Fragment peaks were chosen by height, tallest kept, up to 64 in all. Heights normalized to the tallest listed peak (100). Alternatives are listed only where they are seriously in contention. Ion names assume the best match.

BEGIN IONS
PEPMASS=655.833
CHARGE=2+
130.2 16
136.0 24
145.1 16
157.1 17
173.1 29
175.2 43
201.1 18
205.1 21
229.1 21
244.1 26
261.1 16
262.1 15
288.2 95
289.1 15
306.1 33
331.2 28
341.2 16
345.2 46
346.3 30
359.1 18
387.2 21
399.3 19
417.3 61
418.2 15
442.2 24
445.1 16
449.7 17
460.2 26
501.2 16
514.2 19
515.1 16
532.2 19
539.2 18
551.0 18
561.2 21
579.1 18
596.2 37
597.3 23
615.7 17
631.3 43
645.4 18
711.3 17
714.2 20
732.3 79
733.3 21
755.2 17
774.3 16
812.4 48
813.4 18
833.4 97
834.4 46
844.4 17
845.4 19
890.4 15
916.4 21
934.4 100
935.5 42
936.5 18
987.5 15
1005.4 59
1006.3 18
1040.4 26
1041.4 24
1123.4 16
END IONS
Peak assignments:
y1-H2O: 157.1
y1: 175.2
b2: 205.1
y2: 288.2
b3: 306.1
b4-H2O: 359.1
y3: 417.3
y3 iso1: 418.2
b5-H2O: 460.2
y4-H2O: 514.2
y4: 532.2
b6-H2O: 561.2
y5: 631.3
y6: 732.3
y6 iso1: 733.3
y7: 833.4
y7 iso1: 834.4
y8-H2O: 916.4
y8: 934.4
y8 iso1: 935.5
y9-H2O: 987.5
y9: 1005.4
y9 iso1: 1006.3
Candidates: {"FGTATTTVDELR": "99%"}
Elemental formula: C56H91N15O21
Intensity explained: 52%
Bond coverage: 10 of 11
Source protein: RfaE bifunctional protein (Tery_3495, Q10YT9)
Residues: 341-352
Neutral mass: 1309.651 Da

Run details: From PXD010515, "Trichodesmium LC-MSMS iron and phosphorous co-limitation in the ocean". The sample was prepared from Trichodesmium erythraeum IMS101. Experimental condition: strain: IMS101. The sample was digested using trypsin. These spectra were measured on Orbitrap Fusion. Fragments were measured at unit resolution, so match them within 0.5 m/z.